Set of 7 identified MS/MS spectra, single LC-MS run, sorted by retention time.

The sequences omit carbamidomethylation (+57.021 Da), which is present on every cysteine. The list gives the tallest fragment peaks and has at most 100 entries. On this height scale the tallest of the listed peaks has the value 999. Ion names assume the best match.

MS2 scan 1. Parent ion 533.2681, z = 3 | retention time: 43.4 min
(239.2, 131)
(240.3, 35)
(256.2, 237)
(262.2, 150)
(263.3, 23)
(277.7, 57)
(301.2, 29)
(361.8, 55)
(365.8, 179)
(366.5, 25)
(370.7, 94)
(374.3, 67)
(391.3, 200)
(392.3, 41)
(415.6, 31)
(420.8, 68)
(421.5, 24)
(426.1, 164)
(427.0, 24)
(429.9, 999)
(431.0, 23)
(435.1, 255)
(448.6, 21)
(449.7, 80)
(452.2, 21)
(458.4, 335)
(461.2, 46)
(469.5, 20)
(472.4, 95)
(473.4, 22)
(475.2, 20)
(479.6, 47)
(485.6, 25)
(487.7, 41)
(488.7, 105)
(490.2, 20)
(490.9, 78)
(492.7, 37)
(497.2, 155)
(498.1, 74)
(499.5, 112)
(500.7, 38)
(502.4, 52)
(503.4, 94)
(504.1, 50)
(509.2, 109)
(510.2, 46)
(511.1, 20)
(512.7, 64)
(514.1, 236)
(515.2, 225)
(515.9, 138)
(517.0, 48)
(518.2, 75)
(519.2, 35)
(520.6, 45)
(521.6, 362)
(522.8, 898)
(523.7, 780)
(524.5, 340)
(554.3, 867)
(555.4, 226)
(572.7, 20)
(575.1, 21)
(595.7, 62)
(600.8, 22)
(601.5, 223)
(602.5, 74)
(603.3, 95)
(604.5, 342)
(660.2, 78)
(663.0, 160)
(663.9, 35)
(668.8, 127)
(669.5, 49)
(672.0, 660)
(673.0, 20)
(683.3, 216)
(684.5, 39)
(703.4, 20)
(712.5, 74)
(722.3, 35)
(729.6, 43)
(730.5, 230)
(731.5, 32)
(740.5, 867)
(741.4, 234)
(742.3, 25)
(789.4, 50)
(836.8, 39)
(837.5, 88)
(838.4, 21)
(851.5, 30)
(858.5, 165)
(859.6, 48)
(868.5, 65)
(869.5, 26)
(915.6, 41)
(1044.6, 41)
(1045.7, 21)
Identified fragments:
b12++: 604.5
y5: 601.5
y3: 391.3
y2: 262.2
b10++: 499.5
b5: 518.2
y5 isotope: 602.5
y3 isotope: 392.3
b5 isotope: 519.2
Match: [Acetyl]-MASSVPGPIDLPESR
Posterior probability: 90%

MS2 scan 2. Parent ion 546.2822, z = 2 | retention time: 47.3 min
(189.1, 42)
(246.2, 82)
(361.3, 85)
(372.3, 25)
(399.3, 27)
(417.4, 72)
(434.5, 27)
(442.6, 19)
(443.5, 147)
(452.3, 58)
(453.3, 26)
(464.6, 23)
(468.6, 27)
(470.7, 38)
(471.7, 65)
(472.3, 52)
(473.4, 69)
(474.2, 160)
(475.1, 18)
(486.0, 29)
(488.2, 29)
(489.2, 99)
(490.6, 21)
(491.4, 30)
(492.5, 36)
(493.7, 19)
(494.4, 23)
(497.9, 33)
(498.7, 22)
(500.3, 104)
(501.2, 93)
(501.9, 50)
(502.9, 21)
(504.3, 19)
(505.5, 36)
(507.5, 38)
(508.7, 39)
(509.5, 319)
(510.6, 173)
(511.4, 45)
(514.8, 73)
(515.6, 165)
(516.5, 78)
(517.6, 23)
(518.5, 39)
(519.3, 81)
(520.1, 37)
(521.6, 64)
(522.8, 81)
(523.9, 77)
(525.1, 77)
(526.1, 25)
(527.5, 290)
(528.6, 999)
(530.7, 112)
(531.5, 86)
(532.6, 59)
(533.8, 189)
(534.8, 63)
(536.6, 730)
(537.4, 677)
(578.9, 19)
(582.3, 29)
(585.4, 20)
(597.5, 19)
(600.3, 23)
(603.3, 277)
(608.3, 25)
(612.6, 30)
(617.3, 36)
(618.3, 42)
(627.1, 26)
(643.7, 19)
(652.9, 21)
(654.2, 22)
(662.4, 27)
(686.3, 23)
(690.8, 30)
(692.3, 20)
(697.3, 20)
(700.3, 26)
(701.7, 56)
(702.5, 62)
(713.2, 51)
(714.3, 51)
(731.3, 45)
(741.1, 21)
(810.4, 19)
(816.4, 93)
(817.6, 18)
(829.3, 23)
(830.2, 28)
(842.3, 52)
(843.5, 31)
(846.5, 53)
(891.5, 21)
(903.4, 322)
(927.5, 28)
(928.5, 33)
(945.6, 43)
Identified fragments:
y8: 903.4
y5: 603.3
y4: 474.2
y8-H2O++: 443.5
b5: 489.2
y7: 816.4
y3: 361.3
y2: 246.2
y6: 702.5
b8: 846.5
b7-NH3: 714.3
b7: 731.3
b9: 945.6
b2: 189.1
b6: 618.3
b9-H2O: 927.5
b6-H2O: 600.3
y5-H2O: 585.4
y4 isotope: 475.1
y7 isotope: 817.6
Match: STSNVEIDVK
Posterior probability: 99%

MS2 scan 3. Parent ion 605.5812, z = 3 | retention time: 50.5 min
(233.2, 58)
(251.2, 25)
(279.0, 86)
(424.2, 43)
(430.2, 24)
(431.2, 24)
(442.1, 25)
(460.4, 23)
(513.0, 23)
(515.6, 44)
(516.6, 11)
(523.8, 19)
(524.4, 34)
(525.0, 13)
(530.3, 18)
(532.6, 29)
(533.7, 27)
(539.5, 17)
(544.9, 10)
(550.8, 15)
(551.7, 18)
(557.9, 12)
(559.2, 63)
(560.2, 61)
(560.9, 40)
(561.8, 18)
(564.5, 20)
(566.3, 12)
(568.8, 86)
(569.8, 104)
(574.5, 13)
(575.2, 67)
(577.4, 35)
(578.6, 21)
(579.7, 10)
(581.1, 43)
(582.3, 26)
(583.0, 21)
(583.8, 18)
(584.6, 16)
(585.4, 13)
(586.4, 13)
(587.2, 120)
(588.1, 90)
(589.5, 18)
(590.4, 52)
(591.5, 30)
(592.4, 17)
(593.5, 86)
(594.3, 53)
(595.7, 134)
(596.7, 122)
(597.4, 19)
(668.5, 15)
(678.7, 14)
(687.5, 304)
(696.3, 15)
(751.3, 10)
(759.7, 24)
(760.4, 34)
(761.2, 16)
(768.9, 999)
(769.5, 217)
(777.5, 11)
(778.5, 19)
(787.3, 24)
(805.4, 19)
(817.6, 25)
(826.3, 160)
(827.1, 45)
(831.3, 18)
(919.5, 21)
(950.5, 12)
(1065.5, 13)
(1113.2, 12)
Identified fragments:
y11++: 768.9
y10++: 687.5
b4-H2O: 587.2
b2: 279.0
y8++: 524.4
a2: 251.2
b3: 442.1
y6-H2O: 787.3
y7++: 460.4
y7: 919.5
Match: YDYYYQNHEDYNK
Posterior probability: 99%

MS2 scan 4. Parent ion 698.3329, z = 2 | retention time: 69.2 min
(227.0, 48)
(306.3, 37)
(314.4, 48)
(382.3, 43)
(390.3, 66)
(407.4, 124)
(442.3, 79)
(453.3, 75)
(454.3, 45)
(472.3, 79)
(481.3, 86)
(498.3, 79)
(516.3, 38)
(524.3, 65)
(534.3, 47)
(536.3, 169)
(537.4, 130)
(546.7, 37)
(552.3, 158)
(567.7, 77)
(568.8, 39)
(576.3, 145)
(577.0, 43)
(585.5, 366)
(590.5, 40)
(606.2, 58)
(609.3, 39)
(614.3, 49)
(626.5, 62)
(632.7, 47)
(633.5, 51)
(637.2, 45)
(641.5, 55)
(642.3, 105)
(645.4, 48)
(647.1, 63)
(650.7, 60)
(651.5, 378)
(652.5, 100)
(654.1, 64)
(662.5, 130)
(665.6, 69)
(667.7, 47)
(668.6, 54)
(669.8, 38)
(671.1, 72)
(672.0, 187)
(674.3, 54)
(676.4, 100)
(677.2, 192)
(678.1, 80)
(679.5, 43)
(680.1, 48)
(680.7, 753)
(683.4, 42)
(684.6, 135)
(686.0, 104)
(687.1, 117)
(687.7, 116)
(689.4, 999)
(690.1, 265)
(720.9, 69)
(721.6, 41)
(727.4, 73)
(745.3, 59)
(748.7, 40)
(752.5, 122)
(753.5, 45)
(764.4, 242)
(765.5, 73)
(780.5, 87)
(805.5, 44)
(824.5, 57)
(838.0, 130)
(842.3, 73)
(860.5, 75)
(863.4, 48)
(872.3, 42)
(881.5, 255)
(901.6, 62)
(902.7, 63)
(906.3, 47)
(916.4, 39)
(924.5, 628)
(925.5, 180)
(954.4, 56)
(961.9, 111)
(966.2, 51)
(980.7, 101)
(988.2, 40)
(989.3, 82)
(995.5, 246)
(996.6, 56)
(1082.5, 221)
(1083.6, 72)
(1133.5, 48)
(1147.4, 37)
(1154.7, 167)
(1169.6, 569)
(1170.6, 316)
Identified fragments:
p-H2O++: 689.4
y7: 924.5
y10: 1169.6
y5: 651.5
y10++: 585.5
y10 isotope: 1170.6
y8: 995.5
y6: 764.4
y9: 1082.5
y7 isotope: 925.5
y4: 536.3
y10-H2O++: 576.3
y3: 407.4
y5 isotope: 652.5
b5: 472.3
b8: 860.5
y6 isotope: 765.5
b7-H2O: 727.4
y9 isotope: 1083.6
y3-NH3: 390.3
y8 isotope: 996.6
b6-H2O: 614.3
b3: 314.4
y2: 306.3
Match: LLSSACIDETMR
Posterior probability: 99%

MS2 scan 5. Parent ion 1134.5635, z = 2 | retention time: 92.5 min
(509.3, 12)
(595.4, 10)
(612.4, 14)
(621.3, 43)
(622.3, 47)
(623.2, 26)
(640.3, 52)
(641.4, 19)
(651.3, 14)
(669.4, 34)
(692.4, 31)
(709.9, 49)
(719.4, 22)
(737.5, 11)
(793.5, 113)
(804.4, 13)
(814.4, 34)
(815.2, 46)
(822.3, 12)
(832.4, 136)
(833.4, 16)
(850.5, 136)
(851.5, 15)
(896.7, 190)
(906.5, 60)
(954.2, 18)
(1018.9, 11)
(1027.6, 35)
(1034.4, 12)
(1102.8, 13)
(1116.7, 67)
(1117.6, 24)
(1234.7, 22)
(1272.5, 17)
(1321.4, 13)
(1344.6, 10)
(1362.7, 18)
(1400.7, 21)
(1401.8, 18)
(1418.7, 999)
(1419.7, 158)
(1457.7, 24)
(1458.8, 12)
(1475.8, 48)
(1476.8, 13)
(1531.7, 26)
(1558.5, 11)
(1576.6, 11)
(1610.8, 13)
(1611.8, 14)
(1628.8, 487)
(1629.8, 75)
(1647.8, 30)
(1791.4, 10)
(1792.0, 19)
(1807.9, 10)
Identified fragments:
y13: 1418.7
y15: 1628.8
y16++: 896.7
y13 isotope: 1419.7
b7-H2O: 832.4
b7: 850.5
y7: 793.5
y10-NH3: 1116.7
y8: 906.5
b5: 640.3
y13++: 709.9
b13: 1475.8
b5-H2O: 622.3
y15++: 815.2
y5: 621.3
y18++: 1027.6
y6: 692.4
b15: 1647.8
y14: 1531.7
b13-H2O: 1457.7
y11: 1234.7
b6-H2O: 719.4
y13-H2O: 1400.7
b5 isotope: 641.4
b12: 1362.7
y13-H2O isotope: 1401.8
b7-H2O isotope: 833.4
b7 isotope: 851.5
b13 isotope: 1476.8
b16: 1807.9
Match: LTFDYPIPSTNIITACNAEK
Posterior probability: 99%

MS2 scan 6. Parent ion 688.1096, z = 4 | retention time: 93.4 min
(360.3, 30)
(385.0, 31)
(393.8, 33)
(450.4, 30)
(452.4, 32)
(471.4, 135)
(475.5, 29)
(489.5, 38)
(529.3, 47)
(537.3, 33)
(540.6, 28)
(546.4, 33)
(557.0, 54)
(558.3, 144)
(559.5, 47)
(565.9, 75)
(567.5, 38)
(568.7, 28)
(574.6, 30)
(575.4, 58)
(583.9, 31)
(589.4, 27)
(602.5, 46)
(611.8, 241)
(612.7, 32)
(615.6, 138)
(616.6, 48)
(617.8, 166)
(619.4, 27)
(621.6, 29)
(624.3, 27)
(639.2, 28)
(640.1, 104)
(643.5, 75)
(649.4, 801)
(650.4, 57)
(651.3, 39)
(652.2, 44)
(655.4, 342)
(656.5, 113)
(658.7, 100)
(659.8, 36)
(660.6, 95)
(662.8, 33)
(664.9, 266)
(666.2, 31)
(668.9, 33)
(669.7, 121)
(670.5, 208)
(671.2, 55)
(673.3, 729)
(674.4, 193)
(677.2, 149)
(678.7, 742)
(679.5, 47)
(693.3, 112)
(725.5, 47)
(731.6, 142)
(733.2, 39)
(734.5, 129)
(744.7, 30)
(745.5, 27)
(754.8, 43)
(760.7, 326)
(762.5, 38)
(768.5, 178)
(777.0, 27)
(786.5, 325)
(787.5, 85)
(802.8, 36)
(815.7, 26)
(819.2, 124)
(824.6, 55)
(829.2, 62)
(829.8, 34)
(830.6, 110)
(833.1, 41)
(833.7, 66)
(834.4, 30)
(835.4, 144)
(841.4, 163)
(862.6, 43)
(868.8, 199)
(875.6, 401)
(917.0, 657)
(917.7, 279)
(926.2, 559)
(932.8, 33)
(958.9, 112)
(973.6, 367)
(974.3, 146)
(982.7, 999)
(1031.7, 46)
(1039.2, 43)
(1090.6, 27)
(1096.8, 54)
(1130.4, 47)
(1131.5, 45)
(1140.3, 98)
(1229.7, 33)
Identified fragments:
b17++: 982.7
y6: 673.3
b16-H2O++: 917.0
b16++: 926.2
b15++: 875.6
b17-H2O++: 973.6
b20+++: 760.7
y7: 786.5
b23+++ or y15-NH3++: 868.8
y6 isotope: 674.4
y7-H2O: 768.5
b16+++: 617.8
y22+++: 841.4
y5: 558.3
b19+++: 731.6
y4: 471.4
b14++: 819.2
b22+++: 830.6
b20++: 1140.3
y7 isotope: 787.5
y5 isotope: 559.5
Match: DISEARPDITHQCLLTLLDSPINK
Posterior probability: 99%

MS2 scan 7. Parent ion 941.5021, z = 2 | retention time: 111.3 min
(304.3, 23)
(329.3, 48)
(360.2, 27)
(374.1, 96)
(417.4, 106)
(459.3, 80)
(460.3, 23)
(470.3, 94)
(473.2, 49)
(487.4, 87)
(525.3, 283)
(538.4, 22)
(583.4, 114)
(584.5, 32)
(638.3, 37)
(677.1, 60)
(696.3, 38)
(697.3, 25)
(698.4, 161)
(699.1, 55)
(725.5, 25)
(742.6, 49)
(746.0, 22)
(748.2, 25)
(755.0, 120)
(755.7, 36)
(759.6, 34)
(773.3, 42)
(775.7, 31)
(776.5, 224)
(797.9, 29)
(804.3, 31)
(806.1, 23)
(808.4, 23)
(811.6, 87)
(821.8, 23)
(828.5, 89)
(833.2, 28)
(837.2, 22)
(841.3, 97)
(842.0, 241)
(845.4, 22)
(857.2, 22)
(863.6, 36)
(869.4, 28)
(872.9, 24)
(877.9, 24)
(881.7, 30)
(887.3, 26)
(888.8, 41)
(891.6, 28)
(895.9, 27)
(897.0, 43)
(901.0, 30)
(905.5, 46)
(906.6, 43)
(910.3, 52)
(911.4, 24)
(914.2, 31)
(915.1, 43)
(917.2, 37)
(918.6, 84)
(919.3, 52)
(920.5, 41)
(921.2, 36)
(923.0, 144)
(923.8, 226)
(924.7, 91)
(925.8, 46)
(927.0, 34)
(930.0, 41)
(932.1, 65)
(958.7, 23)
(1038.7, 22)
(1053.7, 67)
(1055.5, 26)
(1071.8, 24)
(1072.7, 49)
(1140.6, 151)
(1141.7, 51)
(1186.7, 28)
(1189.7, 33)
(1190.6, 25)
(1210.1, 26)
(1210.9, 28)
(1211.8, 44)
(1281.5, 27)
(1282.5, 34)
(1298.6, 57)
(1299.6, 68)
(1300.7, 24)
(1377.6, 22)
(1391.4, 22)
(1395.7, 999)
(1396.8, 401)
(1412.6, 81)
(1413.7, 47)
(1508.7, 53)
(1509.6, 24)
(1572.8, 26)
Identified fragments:
y12: 1395.7
y12 isotope: 1396.8
y12++: 698.4
y9: 1140.6
y13++: 755.0
y4: 583.4
b3: 374.1
y3: 470.3
y14++: 828.5
b4: 487.4
y6 or b8-H2O: 811.6
b13: 1412.6
a4: 459.3
y11: 1298.6
y13: 1508.7
y9 isotope: 1141.7
b7: 742.6
b13 isotope: 1413.7
y5: 696.3
b11: 1186.7
b14: 1572.8
y13 isotope: 1509.6
b10: 1071.8
b9: 958.7
y12-H2O: 1377.6
Match: LLFLPSASEIDILCYK
Posterior probability: 99%

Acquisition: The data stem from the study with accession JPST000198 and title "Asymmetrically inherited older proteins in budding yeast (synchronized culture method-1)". Species sampled: Saccharomyces cerevisiae. Experimental condition: material: mother cells; treatment: alpha-factor synchronization; time: one cell cycle after G1 release; fraction: fraction 4. The enzyme used for digestion was trypsin. The instrument used was LTQ Orbitrap. Fragment masses are of low resolution, good to about 0.5 m/z.